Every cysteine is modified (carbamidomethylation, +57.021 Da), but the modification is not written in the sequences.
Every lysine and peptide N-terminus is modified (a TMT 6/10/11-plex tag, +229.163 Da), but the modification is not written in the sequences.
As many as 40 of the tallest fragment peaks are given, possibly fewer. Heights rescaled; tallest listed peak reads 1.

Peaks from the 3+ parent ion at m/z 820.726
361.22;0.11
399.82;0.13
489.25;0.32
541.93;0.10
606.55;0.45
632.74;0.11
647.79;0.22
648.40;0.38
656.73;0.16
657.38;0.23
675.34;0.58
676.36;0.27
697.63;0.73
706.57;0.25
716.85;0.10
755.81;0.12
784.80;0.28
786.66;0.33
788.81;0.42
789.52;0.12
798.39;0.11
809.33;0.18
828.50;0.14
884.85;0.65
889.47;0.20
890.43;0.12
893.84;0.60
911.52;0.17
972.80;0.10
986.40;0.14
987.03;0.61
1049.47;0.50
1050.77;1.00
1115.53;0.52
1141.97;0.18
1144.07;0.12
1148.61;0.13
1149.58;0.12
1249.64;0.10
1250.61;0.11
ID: HCEAAIGNETVCTLWQEGR
Probability correct: 60%
Also possible: HCEAALGNETVCTLWQEGR [40%]
Mass alone cannot separate the I and L versions.
Observed mass: 2459.156 Da
Assignments, assuming the first: 1050.77 -> b16^2 | 893.84 -> b14^2 | 675.34 -> y5 | 1049.47 -> y8 | 606.55 -> b9^2 | 786.66 -> b12^2 | 489.25 -> y4 | 676.36 -> y5+i | 706.57 -> b11^2 | 647.79 -> b10-H2O^2 | 889.47 -> y7 | 911.52 -> b6 | 656.73 -> b10^2 | 986.40 -> b15^2 | 399.82 -> b5^2 | 1148.61 -> y9 | 890.43 -> y7+i | 1149.58 -> y9+i | 798.39 -> b5 | 361.22 -> y3 | 541.93 -> b8^2 | 1249.64 -> y10

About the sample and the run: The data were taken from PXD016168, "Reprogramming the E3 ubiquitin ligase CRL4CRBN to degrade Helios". Species sampled: Homo sapiens. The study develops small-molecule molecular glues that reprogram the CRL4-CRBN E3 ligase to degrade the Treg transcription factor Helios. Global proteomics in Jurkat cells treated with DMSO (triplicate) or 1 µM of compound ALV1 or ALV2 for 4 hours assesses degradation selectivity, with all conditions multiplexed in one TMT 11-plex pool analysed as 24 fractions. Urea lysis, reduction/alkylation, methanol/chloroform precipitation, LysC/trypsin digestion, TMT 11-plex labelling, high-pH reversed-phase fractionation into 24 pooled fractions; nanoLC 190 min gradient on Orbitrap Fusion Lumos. Experimental condition: run type: fraction series; strain: Jurkat; material: cells; health: T-cell acute lymphoblastic leukemia cell line; time: 4 hours; tmt channels: vehicle (DMSO) x3, ALV1 1 µM, ALV2 1 µM; fraction: 7. Proteins were proteolysed with trypsin. Instrument used: Orbitrap Fusion Lumos. Fragmentation used: CID. Fragment tolerance: 0.5 m/z.